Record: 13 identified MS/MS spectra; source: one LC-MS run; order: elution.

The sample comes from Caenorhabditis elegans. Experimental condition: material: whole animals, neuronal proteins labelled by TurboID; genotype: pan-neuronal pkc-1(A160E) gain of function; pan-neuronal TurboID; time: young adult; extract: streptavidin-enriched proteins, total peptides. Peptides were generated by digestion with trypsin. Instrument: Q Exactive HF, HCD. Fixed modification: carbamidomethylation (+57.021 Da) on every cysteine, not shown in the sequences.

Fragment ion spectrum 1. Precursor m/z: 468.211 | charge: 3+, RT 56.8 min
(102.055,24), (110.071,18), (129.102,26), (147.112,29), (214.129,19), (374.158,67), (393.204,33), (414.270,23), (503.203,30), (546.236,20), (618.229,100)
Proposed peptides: {"RGCEDPNCPAVK": "99%"}
Bonds covered: 6 of 11
Protein's organism: Caenorhabditis elegans
Observed mass: 1401.611 Da
Stretches of unproven order: R1-G2, P6-C8, P9-V11
Assignments: E immonium = 102.055, y1-H2O = 129.102, y1 = 147.112, b2 = 214.129, b3 = 374.158, y7++ = 393.204, y4 = 414.270, b4 = 503.203, b5 = 618.229

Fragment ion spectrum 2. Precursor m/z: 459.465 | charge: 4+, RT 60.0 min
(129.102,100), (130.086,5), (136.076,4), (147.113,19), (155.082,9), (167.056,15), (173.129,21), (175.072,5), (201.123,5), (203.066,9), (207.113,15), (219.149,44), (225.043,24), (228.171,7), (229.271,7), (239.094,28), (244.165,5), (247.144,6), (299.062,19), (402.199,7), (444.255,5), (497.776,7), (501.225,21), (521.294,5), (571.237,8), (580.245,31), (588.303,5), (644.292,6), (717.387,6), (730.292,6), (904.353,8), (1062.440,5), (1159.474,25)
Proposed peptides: {"VFSDVKPGTSSGGDHGCK": "90%"}
Bonds covered: 7 of 17
Protein's organism: Caenorhabditis elegans
Observed mass: 1833.831 Da
Stretches of unproven order: V1-F2, S3-V5, P7-T9, G12-D14, H15-C17
Assignments: y1-H2O = 129.102, y1-NH3 = 130.086, y1 = 147.113, a2 = 219.149, b2 = 247.144, y4 = 501.225, y12-H2O++ = 571.237, y12++ = 580.245, y13++ = 644.292, y7 = 730.292, y9 = 904.353, y12 = 1159.474

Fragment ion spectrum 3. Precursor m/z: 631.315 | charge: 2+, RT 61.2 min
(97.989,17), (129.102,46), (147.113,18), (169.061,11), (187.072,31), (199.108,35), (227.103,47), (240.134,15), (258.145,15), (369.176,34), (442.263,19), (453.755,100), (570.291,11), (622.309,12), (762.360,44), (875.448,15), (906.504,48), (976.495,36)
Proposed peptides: {"EGVTIDDGEKAK": "90%"}
Bonds covered: 5 of 11
Protein's organism: Caenorhabditis elegans
Observed mass: 1260.615 Da
Stretches of unproven order: E1-G2, D6-A11
Assignments: y1-H2O = 129.102, y1 = 147.113, b2-H2O = 169.061, b2 = 187.072, a3 = 258.145, b4-H2O = 369.176, precursor-H2O++ = 622.309, y7 = 762.360, y8 = 875.448, y9 = 976.495

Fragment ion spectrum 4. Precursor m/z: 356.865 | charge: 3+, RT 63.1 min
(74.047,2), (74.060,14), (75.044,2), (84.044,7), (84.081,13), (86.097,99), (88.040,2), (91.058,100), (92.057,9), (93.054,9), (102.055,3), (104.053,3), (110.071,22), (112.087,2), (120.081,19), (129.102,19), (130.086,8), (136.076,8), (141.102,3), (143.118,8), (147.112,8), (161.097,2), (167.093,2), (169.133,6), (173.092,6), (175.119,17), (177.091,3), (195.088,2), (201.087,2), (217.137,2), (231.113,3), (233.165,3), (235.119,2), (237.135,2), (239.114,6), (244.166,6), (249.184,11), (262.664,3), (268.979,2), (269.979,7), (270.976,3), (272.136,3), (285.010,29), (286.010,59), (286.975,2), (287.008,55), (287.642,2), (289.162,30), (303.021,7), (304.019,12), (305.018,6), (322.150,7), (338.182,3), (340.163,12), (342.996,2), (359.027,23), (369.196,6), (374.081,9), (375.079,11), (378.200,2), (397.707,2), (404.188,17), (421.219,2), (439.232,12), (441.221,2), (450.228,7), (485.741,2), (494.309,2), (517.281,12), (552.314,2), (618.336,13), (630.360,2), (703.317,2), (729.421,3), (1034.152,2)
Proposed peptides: {"TTHVLIDNR": "99%"}
Bonds covered: 6 of 8
Protein's organism: Caenorhabditis elegans
Observed mass: 1067.573 Da
Stretches of unproven order: T1-H3
Assignments: a1 = 74.060, L/I immonium = 86.097, D immonium = 88.040, H immonium = 110.071, R-NH3 immonium = 112.087, y1 = 175.119, y2-NH3 = 272.136, y2 = 289.162, b3-H2O = 322.150, internal THV = 338.182, b3 = 340.163, y3 = 404.188, b4-H2O = 421.219, b4 = 439.232, y4 = 517.281, b5 = 552.314, y5 = 630.360, y6 = 729.421

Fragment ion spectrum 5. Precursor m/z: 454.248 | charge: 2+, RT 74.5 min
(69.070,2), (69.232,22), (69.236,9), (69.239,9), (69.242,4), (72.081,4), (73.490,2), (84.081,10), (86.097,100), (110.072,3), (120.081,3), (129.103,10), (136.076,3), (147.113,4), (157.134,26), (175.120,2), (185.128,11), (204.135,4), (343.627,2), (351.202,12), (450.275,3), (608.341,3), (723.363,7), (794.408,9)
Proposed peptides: {"IADGTVFGK": "99%"}
Bonds covered: 7 of 8
Protein's organism: Caenorhabditis elegans
Observed mass: 906.481 Da
Stretches of unproven order: G4-T5
Assignments: V immonium = 72.081, K-NH3 immonium = 84.081, L/I immonium = 86.097, F immonium = 120.081, y1-H2O = 129.103, y1 = 147.113, a2 = 157.134, b2 = 185.128, y2 = 204.135, y3 = 351.202, y4 = 450.275, y6 = 608.341, y7 = 723.363, y8 = 794.408

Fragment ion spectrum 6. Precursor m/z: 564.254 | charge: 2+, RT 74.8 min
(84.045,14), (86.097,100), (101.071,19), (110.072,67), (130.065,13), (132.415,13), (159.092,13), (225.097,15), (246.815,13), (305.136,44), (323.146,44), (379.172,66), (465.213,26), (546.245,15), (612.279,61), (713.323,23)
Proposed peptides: {"EGDLTFSCAK": "90%"}
Bonds covered: 3 of 9
Protein's organism: Caenorhabditis elegans
Observed mass: 1126.493 Da
Stretches of unproven order: E1-L4, S7-K10
Assignments: E-H2O immonium = 84.045, L/I immonium = 86.097, y4 = 465.213, y5 = 612.279, y6 = 713.323

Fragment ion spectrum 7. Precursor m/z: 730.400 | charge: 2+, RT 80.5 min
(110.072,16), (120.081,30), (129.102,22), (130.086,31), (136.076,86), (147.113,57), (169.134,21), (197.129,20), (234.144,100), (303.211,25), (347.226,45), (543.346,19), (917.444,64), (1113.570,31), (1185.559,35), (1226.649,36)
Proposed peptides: {"DRLPANSYPVLSK": "90%"}
Bonds covered: 4 of 12
Protein's organism: Caenorhabditis elegans
Observed mass: 1458.785 Da
Stretches of unproven order: D1-Y8, P9-V10
Assignments: y1-H2O = 129.102, y1-NH3 = 130.086, Y immonium = 136.076, y1 = 147.113, internal PV-CO = 169.134, internal PV = 197.129, y2 = 234.144, y3 = 347.226, y5 = 543.346, b8 = 917.444, b10 = 1113.570, b11 = 1226.649

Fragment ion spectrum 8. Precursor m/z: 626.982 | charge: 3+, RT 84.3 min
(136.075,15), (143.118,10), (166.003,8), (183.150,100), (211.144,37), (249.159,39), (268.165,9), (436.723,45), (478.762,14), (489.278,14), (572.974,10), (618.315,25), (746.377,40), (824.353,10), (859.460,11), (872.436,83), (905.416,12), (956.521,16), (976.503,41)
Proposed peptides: {"GVNDHDVSVPLQEVQSR": "90%"}
Bonds covered: 6 of 16
Protein's organism: Caenorhabditis elegans
Observed mass: 1877.924 Da
Stretches of unproven order: G1-S8, V14-R17
Assignments: y8++ = 478.762, y4 = 489.278, y5 = 618.315, y6 = 746.377, b8 = 824.353, y7 = 859.460, b9-H2O = 905.416, y8 = 956.521

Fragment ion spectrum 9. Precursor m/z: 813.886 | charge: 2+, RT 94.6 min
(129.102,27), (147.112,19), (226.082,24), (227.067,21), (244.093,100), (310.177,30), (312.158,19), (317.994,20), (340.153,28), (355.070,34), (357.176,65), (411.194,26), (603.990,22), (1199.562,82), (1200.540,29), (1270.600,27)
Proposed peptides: {"QDIAGCLTETEVYK": "90%"}
Bonds covered: 5 of 13
Protein's organism: Caenorhabditis elegans
Observed mass: 1625.757 Da
Stretches of unproven order: Q1-D2, G5-V12
Assignments: y1-H2O = 129.102, y1 = 147.112, b2-H2O = 226.082, b2-NH3 = 227.067, b2 = 244.093, y2 = 310.177, b3-NH3 = 340.153, b3 = 357.176, y10 = 1199.562, y11 = 1270.600

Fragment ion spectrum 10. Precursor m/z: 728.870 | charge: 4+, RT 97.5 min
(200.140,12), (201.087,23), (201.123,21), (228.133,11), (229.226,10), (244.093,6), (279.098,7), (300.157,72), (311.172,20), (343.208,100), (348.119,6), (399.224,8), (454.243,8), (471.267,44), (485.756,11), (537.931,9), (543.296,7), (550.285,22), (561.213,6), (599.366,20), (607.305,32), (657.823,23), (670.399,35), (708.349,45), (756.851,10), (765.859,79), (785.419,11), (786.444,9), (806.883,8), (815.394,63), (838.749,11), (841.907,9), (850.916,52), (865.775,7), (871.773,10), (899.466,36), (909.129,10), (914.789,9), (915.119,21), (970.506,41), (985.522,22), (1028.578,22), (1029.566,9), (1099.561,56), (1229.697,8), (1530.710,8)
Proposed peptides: {"VAEVTEKLDNLAVDTTNEANDAKQPAR": "99%"}
Bonds covered: 18 of 26
Protein's organism: Caenorhabditis elegans
Observed mass: 2911.451 Da
Stretches of unproven order: V1-A2, T5-D9, N17-E18, P25-R27
Assignments: internal AK = 200.140, internal AE = 201.087, internal VT = 201.123, internal NL = 228.133, internal NE = 244.093, b3 = 300.157, y3 = 343.208, b4 = 399.224, y4-NH3 = 454.243, y4 = 471.267, y9++ = 485.756, b10++ = 550.285, y5 = 599.366, y11++ = 607.305, y12++ = 657.823, y6 = 670.399, y13++ = 708.349, y14-H2O++ = 756.851, y14++ = 765.859, y7 = 785.419, y15-NH3++ = 806.883, y15++ = 815.394, y23+++ = 838.749, y16-H2O++ = 841.907, y16++ = 850.916, y24+++ = 871.773, y8 = 899.466, y25+++ = 914.789, y25+++ isotope = 915.119, y9 = 970.506, b9 = 985.522, b10 = 1099.561, y14 = 1530.710

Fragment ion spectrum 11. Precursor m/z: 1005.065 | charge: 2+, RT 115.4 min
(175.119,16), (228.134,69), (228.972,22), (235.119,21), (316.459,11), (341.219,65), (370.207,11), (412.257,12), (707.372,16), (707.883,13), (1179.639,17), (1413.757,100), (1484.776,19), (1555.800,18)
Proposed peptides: {"INLIAAPHFVVTTQTLDR": "90%"}
Bonds covered: 7 of 17
Protein's organism: Caenorhabditis elegans
Observed mass: 2008.115 Da
Stretches of unproven order: I1-N2, P7-H8, F9-D17
Assignments: y1 = 175.119, b2 = 228.134, internal PH = 235.119, b3 = 341.219, internal NLIA = 412.257, y12++ = 707.372, y10 = 1179.639, y12 = 1413.757, y13 = 1484.776, y14 = 1555.800

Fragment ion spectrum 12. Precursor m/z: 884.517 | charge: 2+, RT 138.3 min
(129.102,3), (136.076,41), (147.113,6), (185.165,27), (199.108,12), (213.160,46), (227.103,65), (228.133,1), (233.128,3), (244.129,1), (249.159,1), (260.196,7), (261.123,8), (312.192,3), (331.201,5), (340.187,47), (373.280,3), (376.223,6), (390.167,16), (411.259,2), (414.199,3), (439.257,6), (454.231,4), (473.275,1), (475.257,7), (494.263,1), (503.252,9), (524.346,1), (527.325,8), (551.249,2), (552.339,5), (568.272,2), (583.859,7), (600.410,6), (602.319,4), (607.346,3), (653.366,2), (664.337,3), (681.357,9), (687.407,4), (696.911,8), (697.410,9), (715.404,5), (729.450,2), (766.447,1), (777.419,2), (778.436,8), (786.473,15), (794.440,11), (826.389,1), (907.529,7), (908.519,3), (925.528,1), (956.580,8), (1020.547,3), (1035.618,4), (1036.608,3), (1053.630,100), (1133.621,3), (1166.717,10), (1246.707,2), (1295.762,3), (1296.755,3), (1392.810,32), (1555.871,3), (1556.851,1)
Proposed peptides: {"VLYPELPGIGENLILK": "99%"}
Bonds covered: 12 of 15
Protein's organism: Caenorhabditis elegans
Observed mass: 1767.019 Da
Stretches of unproven order: V1-L2, G8-I9, N12-L13
Assignments: y1-H2O = 129.102, Y immonium = 136.076, y1 = 147.113, a2 = 185.165, internal PE-CO = 199.108, b2 = 213.160, internal PE = 227.103, internal NL = 228.133, internal YP-CO = 233.128, y2 = 260.196, internal YP = 261.123, internal PEL = 340.187, y3 = 373.280, b3 = 376.223, internal YPE = 390.167, internal IGEN = 414.199, internal PGIGE = 454.231, b4 = 473.275, internal PELPG = 494.263, internal LYPE = 503.252, y10++ = 527.325, internal PGIGEN = 568.272, y11++ = 583.859, y5 = 600.410, b5 = 602.319, internal PELPGI = 607.346, a6 = 687.407, y13++ = 696.911, y13++ isotope = 697.410, b6 = 715.404, y6 = 729.450, y14++ = 778.436, y7 = 786.473, b7-H2O = 794.440, y9 = 956.580, y10-H2O = 1035.618, y10-NH3 = 1036.608, y10 = 1053.630, y11 = 1166.717, y12 = 1295.762, y12 isotope = 1296.755, y13 = 1392.810, y14 = 1555.871

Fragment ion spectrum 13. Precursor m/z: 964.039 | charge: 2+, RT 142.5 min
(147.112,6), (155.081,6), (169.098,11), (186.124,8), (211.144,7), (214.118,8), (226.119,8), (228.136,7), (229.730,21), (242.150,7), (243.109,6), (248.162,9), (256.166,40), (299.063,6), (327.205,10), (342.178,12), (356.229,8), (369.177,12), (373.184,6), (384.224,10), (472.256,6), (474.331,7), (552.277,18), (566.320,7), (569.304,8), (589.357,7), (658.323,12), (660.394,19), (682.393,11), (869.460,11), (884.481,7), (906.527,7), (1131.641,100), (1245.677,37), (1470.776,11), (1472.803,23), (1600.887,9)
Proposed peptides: {"AALAGANLNPQFVADLLTK": "99%"}
Bonds covered: 13 of 18
Protein's organism: Caenorhabditis elegans
Observed mass: 1926.063 Da
Stretches of unproven order: A1-L3, P10-Q11, F12-V13
Assignments: y1 = 147.112, internal PQ = 226.119, internal NL = 228.136, internal LAG = 242.150, internal GAN = 243.109, y2 = 248.162, b3 = 256.166, b4 = 327.205, internal NLN = 342.178, a5 = 356.229, b5 = 384.224, internal PQFV = 472.256, y4 = 474.331, b7-NH3 = 552.277, y10++ = 566.320, b7 = 569.304, y5 = 589.357, internal PQFVAD = 658.323, y6 = 660.394, b8 = 682.393, y17-NH3++ = 884.481, y8 = 906.527, y10 = 1131.641, y11 = 1245.677, y13 = 1472.803, y15 = 1600.887